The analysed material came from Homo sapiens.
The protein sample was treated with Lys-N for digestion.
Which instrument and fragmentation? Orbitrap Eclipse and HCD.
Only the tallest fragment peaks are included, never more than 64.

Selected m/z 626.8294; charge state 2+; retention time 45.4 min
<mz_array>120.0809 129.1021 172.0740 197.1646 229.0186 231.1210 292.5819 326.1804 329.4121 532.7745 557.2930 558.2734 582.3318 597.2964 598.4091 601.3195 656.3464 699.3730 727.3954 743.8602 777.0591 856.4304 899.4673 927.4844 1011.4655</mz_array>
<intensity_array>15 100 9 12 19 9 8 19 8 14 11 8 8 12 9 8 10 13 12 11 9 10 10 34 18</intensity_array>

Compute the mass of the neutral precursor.
1251.644 Da, obtained as 2 × (m/z − 1.00728).

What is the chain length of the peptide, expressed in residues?
12 residues.

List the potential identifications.
KLDEAVAEAHLG (very strong)

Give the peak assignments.
927.4844 b9; 326.1804 y3; 1011.4655 y10; 532.7745 b10++; 727.3954 b7; 597.2964 y6; 557.2930 b5; 856.4304 b8

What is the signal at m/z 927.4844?
The ion b9 gives the peak at m/z 927.4844; it corresponds to the first 9 residues (KLDEAVAEA), charge 1+.